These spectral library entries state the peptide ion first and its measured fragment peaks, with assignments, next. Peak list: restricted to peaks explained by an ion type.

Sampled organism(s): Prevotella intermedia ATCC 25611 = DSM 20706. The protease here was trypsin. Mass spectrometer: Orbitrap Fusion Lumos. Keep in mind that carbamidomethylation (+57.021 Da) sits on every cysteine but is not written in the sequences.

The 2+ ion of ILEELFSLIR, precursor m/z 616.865
86.096	30	immonium L/I
175.118	11	y1
199.180	38	a2
227.175	33	b2
485.258	11	b4
488.316	16	y4
635.387	33	y5
748.471	27	y6
877.512	39	y7
1006.556	100	y8
Estimated probability: 0.99

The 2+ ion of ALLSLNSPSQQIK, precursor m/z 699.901
129.102	13	y1-H2O
130.086	8	y1-NH3
147.113	20	y1
157.133	52	a2
173.128	16	int. LS-CO
183.113	4	int. LS-H2O
185.128	93	b2
201.123	23	int. LS
202.082	7	int. NS
228.134	3	int. LN
260.197	12	y2
296.197	11	int. LLS-H2O
298.212	21	b3
313.150	5	int. PSQ
314.207	5	int. LLS
315.166	7	int. SLN
357.248	8	a4
367.234	40	b4-H2O
371.228	7	y3-NH3
385.245	22	b4
388.256	12	y3
400.183	4	int. SPSQ
441.209	16	int. PSQQ
442.724	4	y8-NH3^2+
498.301	6	y4-H2O
516.315	5	y4
554.292	7	int. PSQQI
603.348	7	y5
683.373	7	y6-NH3
769.422	6	y7-H2O
787.430	63	y7
883.464	9	y8-H2O
884.449	17	y8-NH3
901.473	100	y8
997.537	6	y9-NH3
1014.557	41	y9
1084.567	12	y10-NH3
1101.589	66	y10
1214.673	16	y11
Estimated probability: 0.99